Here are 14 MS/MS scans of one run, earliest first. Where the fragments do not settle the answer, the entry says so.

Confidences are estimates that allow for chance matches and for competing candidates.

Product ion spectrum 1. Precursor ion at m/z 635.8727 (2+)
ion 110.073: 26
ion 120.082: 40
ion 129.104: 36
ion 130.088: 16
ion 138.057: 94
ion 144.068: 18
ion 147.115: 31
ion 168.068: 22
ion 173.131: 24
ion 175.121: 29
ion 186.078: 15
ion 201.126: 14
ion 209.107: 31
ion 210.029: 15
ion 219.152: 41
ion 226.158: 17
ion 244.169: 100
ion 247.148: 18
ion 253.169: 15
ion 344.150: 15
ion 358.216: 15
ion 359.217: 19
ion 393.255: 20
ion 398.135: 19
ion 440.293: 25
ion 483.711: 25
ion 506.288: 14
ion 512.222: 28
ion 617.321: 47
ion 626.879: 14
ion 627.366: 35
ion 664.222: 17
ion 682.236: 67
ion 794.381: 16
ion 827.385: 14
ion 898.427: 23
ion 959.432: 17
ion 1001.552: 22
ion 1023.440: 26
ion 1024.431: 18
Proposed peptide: IREALNLATNR - uncertain, 60%
What each peak is: 175.121 -> y1, 1001.552 -> y9, 253.169 -> b2-NH3

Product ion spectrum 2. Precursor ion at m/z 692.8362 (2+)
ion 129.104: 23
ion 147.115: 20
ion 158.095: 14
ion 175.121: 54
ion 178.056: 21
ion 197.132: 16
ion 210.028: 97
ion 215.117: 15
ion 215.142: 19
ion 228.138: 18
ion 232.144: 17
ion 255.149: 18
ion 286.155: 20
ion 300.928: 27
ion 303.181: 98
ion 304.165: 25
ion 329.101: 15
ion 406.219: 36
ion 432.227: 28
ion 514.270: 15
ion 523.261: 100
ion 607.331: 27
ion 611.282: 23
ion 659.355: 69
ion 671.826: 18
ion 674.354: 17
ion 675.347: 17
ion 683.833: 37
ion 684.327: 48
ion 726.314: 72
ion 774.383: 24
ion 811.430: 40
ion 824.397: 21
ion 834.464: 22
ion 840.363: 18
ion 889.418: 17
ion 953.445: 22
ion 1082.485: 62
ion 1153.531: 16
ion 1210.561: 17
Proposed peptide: [-17.0265]-QLDRDDNIEAGR - secure, 99%
What each peak is: 175.121 -> y1, 232.144 -> y2, 303.181 -> y3, 432.227 -> y4, 659.355 -> y6, 774.383 -> y7, 889.418 -> y8, 523.261 -> y9++, 611.282 -> b5, 726.314 -> b6, 840.363 -> b7, 953.445 -> b8, 1082.485 -> b9, 1153.531 -> b10, 1210.561 -> b11, 158.095 -> y1-NH3, 215.117 -> y2-NH3, 286.155 -> y3-NH3, 197.132 -> a2, 683.833 -> p-H2O++, 684.327 -> p-NH3++, 228.138 -> int NI

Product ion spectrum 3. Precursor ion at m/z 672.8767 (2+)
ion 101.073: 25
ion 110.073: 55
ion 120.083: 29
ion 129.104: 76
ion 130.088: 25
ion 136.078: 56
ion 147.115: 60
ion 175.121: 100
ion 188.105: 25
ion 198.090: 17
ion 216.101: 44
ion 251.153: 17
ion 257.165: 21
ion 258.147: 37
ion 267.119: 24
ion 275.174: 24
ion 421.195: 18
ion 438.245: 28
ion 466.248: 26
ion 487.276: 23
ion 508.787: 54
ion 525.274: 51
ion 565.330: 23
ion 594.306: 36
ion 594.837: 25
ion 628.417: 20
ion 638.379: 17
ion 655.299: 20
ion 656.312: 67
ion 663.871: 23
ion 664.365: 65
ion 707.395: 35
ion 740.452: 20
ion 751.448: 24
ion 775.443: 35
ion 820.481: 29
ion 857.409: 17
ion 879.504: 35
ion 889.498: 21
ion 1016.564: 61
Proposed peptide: NTLHQLISYQK - secure, 99%
Taxon: Leuconostoc gelidum
What each peak is: 147.115 -> y1, 275.174 -> y2, 438.245 -> y3, 525.274 -> y4, 751.448 -> y6, 879.504 -> y7, 1016.564 -> y8, 508.787 -> y8++, 565.330 -> y9++, 216.101 -> b2, 466.248 -> b4, 594.306 -> b5, 707.395 -> b6, 820.481 -> b7, 129.104 -> y1-H2O, 130.088 -> y1-NH3, 257.165 -> y2-H2O, 258.147 -> y2-NH3, 198.090 -> b2-H2O, 889.498 -> b8-H2O, 188.105 -> a2, 663.871 -> p-H2O++, 664.365 -> p-NH3++, 251.153 -> int LH, 101.073 -> imm(Q), 110.073 -> imm(H), 136.078 -> imm(Y)

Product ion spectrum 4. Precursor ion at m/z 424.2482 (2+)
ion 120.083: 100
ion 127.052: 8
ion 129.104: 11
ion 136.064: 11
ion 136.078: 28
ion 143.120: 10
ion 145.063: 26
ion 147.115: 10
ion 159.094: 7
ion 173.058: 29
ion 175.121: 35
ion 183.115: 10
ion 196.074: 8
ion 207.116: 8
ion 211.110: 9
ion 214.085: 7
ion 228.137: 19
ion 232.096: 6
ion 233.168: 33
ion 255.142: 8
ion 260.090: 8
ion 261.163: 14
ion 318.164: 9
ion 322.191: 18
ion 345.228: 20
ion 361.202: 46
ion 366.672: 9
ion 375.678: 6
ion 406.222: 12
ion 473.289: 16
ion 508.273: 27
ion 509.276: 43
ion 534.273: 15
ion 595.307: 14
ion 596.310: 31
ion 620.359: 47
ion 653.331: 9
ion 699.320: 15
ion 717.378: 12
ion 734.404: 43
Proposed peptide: INFQGIR - secure, 99%
What each peak is: 175.121 -> y1, 345.228 -> y3, 473.289 -> y4, 620.359 -> y5, 734.404 -> y6, 228.137 -> b2, 717.378 -> y6-NH3, 211.110 -> b2-NH3, 120.083 -> imm(F)

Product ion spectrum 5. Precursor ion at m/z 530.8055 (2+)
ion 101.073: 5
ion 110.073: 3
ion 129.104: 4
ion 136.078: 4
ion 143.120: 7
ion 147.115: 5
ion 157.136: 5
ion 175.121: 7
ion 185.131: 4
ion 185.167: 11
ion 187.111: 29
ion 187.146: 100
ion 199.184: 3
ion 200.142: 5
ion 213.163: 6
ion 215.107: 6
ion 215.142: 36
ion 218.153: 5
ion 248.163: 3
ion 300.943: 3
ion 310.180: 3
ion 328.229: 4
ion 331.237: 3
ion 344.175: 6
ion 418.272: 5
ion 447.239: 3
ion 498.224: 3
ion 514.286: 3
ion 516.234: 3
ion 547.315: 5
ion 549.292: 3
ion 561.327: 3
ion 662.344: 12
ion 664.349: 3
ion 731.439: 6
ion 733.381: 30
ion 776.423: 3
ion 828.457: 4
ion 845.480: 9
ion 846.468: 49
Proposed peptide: TLLADESLAK - secure, 99%
What each peak is: 147.115 -> y1, 218.153 -> y2, 331.237 -> y3, 418.272 -> y4, 547.315 -> y5, 662.344 -> y6, 733.381 -> y7, 846.468 -> y8, 215.142 -> b2, 328.229 -> b3, 129.104 -> y1-H2O, 200.142 -> y2-H2O, 828.457 -> y8-H2O, 187.146 -> a2, 157.136 -> int LA-CO, 185.131 -> int LA

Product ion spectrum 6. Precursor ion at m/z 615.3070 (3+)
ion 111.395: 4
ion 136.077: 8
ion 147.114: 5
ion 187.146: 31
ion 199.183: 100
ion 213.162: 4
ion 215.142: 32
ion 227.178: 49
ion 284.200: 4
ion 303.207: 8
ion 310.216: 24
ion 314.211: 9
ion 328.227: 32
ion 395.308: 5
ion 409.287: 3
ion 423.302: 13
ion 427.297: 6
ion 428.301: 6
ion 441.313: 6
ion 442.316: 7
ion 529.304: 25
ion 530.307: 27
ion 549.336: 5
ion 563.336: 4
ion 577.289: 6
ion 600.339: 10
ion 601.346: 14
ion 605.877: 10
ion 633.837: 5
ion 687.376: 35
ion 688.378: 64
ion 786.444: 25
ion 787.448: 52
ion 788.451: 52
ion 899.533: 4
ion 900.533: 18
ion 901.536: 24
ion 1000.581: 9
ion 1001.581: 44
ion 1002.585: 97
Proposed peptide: ADYDLLGQEIDHEAVR - uncertain, 60%
What each peak is: 577.289 -> y10++, 633.837 -> y11++, 136.077 -> imm(Y)

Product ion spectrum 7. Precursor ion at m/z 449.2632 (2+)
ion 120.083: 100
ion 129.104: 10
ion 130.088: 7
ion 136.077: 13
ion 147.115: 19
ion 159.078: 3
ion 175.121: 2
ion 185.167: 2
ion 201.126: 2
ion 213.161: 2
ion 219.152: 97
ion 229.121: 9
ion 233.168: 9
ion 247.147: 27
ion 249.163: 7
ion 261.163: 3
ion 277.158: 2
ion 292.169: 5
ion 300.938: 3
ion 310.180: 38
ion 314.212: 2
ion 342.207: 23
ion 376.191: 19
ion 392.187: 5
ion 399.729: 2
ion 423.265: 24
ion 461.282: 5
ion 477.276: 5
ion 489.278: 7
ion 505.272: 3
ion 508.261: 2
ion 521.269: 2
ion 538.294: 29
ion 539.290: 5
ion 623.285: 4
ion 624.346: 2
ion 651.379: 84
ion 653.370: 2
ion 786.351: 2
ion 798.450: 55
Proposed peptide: VFIDLYK - secure, 99%
What each peak is: 147.115 -> y1, 310.180 -> y2, 423.265 -> y3, 538.294 -> y4, 651.379 -> y5, 798.450 -> y6, 399.729 -> y6++, 247.147 -> b2, 129.104 -> y1-H2O, 130.088 -> y1-NH3, 292.169 -> y2-H2O, 521.269 -> y4-NH3, 219.152 -> a2, 201.126 -> int ID-CO, 229.121 -> int ID, 233.168 -> int FI-CO, 249.163 -> int LY-CO, 261.163 -> int FI, 277.158 -> int LY, 342.207 -> int IDL, 376.191 -> int FID, 392.187 -> int DLY, 489.278 -> int FIDL, 505.272 -> int IDLY, 120.083 -> imm(F), 136.077 -> imm(Y)

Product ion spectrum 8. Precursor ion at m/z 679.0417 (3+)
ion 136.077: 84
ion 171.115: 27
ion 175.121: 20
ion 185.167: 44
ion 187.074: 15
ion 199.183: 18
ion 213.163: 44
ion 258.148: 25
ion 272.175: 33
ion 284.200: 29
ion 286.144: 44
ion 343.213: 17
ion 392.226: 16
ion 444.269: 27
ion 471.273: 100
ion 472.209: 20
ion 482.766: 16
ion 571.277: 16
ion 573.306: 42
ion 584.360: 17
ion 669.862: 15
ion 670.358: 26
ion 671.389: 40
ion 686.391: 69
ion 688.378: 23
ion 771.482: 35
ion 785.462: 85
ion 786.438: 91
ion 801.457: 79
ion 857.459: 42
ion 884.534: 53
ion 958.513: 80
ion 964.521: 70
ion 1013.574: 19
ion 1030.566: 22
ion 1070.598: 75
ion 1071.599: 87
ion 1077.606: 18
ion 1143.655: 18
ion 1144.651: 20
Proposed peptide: RETTISLYLTADSLPQAR - probable, 90%
Taxon: Leuconostoc gelidum
What each peak is: 175.121 -> y1, 471.273 -> y4, 584.360 -> y5, 671.389 -> y6, 857.459 -> y8, 958.513 -> y9, 1071.599 -> y10, 688.378 -> b6, 801.457 -> b7, 964.521 -> b8, 482.766 -> b8++, 1077.606 -> b9, 670.358 -> b6-H2O, 392.226 -> b7-H2O++, 187.074 -> int AD, 136.077 -> imm(Y)

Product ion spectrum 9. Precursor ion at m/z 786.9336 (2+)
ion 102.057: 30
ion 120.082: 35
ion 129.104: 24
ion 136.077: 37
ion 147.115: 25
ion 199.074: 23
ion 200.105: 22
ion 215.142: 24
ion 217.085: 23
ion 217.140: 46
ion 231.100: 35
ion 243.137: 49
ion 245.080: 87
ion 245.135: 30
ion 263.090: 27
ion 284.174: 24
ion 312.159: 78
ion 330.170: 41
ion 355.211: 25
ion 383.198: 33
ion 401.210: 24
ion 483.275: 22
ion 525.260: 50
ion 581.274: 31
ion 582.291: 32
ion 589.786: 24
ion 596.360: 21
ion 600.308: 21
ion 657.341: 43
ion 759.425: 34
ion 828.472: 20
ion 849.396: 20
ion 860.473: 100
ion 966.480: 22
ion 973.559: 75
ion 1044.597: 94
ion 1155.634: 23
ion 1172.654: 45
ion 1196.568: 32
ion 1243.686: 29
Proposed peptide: ESLAQAITYLQAHK - secure, 99%
What each peak is: 147.115 -> y1, 284.174 -> y2, 355.211 -> y3, 483.275 -> y4, 596.360 -> y5, 759.425 -> y6, 860.473 -> y7, 973.559 -> y8, 1044.597 -> y9, 1172.654 -> y10, 1243.686 -> y11, 217.085 -> b2, 330.170 -> b3, 401.210 -> b4, 600.308 -> b6, 129.104 -> y1-H2O, 1155.634 -> y10-NH3, 199.074 -> b2-H2O, 312.159 -> b3-H2O, 383.198 -> b4-H2O, 582.291 -> b6-H2O, 102.057 -> a1, 200.105 -> int AQ, 215.142 -> int IT, 136.077 -> imm(Y)

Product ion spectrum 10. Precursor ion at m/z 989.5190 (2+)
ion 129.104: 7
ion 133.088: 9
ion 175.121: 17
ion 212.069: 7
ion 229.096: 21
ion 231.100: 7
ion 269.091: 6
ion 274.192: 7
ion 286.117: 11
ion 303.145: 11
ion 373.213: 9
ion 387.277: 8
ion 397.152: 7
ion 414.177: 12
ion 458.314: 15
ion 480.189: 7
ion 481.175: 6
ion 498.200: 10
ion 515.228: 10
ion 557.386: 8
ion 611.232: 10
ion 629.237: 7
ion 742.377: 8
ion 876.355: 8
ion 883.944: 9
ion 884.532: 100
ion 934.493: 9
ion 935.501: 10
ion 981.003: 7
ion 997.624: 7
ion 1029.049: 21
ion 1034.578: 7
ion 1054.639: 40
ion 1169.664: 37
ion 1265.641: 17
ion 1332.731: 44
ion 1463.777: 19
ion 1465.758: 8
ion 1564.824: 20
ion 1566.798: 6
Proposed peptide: SQLSHFYLFIGPSQPEK - uncertain, 60%
What each peak is: 373.213 -> y3, 742.377 -> y7, 981.003 -> p-NH3++

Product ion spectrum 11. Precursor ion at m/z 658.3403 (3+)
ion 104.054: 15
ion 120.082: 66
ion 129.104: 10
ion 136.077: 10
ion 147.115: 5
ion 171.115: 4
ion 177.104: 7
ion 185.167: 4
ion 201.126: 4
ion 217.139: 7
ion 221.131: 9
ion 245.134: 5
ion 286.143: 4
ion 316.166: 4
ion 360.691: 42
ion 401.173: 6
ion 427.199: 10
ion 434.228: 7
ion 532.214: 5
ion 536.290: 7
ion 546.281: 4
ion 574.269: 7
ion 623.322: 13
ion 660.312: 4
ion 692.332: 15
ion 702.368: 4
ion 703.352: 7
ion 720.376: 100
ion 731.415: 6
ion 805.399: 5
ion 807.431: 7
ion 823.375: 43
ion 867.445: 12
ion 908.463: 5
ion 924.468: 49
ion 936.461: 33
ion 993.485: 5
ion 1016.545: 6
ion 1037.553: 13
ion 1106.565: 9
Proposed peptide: YKDDGLMILGFPSNQFK - secure, 99%
What each peak is: 147.115 -> y1, 536.290 -> y4, 623.322 -> y5, 720.376 -> y6, 360.691 -> y6++, 867.445 -> y7, 434.228 -> y7++, 924.468 -> y8, 1037.553 -> y9, 692.332 -> b6, 823.375 -> b7, 936.461 -> b8, 1106.565 -> b10, 129.104 -> y1-H2O, 702.368 -> y6-H2O, 703.352 -> y6-NH3, 908.463 -> a8, 171.115 -> int GL, 217.139 -> int LM-CO, 245.134 -> int LM, 286.143 -> int DGL, 401.173 -> int DDGL, 427.199 -> int PSNQ, 574.269 -> int PSNQF, 104.054 -> imm(M), 120.082 -> imm(F), 136.077 -> imm(Y)

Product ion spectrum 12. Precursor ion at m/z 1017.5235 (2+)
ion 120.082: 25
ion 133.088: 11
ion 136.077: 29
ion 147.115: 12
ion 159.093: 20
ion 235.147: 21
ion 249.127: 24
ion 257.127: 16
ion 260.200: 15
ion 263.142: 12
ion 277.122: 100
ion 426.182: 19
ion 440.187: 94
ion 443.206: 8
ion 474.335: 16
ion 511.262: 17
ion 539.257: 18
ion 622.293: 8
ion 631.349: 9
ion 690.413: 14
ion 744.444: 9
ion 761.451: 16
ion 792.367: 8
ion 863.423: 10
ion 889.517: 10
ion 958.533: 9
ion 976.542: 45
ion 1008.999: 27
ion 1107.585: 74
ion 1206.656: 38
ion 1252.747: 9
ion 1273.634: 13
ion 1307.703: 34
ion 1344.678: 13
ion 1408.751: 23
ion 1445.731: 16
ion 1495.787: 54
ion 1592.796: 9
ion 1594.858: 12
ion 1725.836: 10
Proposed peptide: FEYVSTTVMSQATDTILK - secure, 99%
What each peak is: 147.115 -> y1, 260.200 -> y2, 474.335 -> y4, 690.413 -> y6, 761.451 -> y7, 889.517 -> y8, 976.542 -> y9, 1107.585 -> y10, 1206.656 -> y11, 1307.703 -> y12, 1408.751 -> y13, 1495.787 -> y14, 1594.858 -> y15, 277.122 -> b2, 440.187 -> b3, 539.257 -> b4, 958.533 -> y9-H2O, 249.127 -> a2, 511.262 -> a4, 1008.999 -> p-NH3++, 235.147 -> int YV-CO, 263.142 -> int YV, 120.082 -> imm(F), 136.077 -> imm(Y)
Probably co-isolated: QQWFTADEADVLANEGLK (2+), giving 257.127 -> b2, 443.206 -> b3, 631.349 -> y6, 1344.678 -> y13, 1445.731 -> y14, 1592.796 -> y15

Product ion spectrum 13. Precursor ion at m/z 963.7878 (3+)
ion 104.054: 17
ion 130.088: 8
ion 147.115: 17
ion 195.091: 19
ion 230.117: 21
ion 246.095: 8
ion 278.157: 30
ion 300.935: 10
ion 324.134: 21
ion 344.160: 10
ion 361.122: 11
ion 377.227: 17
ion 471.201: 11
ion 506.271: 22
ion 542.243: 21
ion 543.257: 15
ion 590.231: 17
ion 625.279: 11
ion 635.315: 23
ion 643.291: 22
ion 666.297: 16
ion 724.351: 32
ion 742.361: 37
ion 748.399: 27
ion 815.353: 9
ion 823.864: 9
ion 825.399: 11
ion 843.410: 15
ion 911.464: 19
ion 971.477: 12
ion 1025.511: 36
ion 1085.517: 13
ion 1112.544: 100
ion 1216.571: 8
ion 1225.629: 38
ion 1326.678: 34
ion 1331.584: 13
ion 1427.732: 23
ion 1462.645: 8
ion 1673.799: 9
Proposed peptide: GHEFATVTQNMDMTTLSNYLEEVMK - secure, 99%
Taxon: Leuconostoc gelidum
What each peak is: 147.115 -> y1, 278.157 -> y2, 377.227 -> y3, 506.271 -> y4, 635.315 -> y5, 748.399 -> y6, 911.464 -> y7, 1025.511 -> y8, 1112.544 -> y9, 1225.629 -> y10, 1326.678 -> y11, 1427.732 -> y12, 1673.799 -> y14, 195.091 -> b2, 324.134 -> b3, 471.201 -> b4, 542.243 -> b5, 643.291 -> b6, 742.361 -> b7, 843.410 -> b8, 971.477 -> b9, 1085.517 -> b10, 543.257 -> b10++, 1331.584 -> b12, 666.297 -> b12++, 130.088 -> y1-NH3, 625.279 -> b6-H2O, 724.351 -> b7-H2O, 825.399 -> b8-H2O, 823.864 -> b15-H2O++, 230.117 -> int TQ, 246.095 -> int NM, 344.160 -> int TQN, 361.122 -> int NMD, 104.054 -> imm(M)

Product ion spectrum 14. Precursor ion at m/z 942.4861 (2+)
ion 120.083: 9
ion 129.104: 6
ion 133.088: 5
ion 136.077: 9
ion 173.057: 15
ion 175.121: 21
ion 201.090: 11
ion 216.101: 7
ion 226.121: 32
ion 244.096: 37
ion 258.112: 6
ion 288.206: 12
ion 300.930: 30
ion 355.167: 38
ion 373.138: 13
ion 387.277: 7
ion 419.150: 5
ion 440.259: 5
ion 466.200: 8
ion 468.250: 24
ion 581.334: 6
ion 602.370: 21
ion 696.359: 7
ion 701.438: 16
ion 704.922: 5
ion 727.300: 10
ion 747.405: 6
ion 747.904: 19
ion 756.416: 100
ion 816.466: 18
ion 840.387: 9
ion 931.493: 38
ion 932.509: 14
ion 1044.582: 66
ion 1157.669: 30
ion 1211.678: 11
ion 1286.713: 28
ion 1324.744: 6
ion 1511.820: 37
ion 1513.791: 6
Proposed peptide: DGAEPQEILDDVSQVLR - secure, 99%
Taxon: Leuconostoc gelidum
What each peak is: 175.121 -> y1, 288.206 -> y2, 387.277 -> y3, 602.370 -> y5, 701.438 -> y6, 816.466 -> y7, 931.493 -> y8, 1044.582 -> y9, 1157.669 -> y10, 1286.713 -> y11, 1511.820 -> y13, 756.416 -> y13++, 173.057 -> b2, 244.096 -> b3, 373.138 -> b4, 727.300 -> b7, 840.387 -> b8, 747.405 -> y13-H2O++, 747.904 -> y13-NH3++, 216.101 -> a3, 201.090 -> int AE, 226.121 -> int PQ, 258.112 -> int QE, 355.167 -> int EPQ, 468.250 -> int PQEI, 581.334 -> int PQEIL

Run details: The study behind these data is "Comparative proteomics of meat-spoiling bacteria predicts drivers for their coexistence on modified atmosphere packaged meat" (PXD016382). Conditions of this sample: material: bacterial cells; medium: meat simulation medium; time: exponential growth phase. Proteins were proteolysed with trypsin. Instrument: Q Exactive HF-X, HCD.